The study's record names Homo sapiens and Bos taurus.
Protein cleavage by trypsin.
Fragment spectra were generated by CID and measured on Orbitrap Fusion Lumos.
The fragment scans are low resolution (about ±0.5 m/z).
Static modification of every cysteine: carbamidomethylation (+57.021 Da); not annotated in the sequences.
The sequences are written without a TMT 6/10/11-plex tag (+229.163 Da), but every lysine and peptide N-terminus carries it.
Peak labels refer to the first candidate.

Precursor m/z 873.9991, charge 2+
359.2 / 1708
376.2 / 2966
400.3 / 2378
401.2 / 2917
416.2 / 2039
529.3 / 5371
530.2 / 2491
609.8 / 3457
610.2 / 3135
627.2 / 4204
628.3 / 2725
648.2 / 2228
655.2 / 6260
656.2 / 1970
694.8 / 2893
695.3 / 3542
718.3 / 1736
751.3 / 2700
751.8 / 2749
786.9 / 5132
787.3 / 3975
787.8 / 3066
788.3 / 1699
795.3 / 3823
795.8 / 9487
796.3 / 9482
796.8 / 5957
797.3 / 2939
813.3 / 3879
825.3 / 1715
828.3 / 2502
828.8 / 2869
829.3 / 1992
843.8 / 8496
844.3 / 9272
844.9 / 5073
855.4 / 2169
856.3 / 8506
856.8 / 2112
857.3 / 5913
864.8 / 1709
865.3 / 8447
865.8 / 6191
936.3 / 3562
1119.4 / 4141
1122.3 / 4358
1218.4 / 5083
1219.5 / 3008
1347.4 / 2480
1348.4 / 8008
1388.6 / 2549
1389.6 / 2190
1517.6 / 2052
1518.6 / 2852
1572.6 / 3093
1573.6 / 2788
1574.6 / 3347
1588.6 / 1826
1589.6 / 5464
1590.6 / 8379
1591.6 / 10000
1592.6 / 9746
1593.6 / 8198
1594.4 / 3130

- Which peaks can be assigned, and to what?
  [(359.2, "y3 +IAR"), (648.2, "y5 +CE"), (1119.4, "y7 +NK"), (1218.4, "y8 +V"), (609.8, "y8++"), (1347.4, "y9 +E"), (400.3, "b2 +GL"), (529.3, "b3 +E"), (1388.6, "b8"), (694.8, "b8++"), (751.3, "b9++ +I"), (1572.6, "b10 +A"), (786.9, "b10++"), (864.8, "precursor-H2O++"), (530.2, "b3 M+1"), (1219.5, "y8 M+1"), (1389.6, "b8 M+1"), (1573.6, "b10 M+1")]

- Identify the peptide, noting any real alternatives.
  GLEVNKCEIAR
Est. probability: 99%

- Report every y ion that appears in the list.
  y3, y5, y7, y8 and y9.

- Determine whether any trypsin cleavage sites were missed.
  No cut occurred after K6, so the count is 1.

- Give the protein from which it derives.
  Coronin-1A (CORO1A, P31146, Homo sapiens), residues 326 to 336 (not unique: other genes encoding it, 1).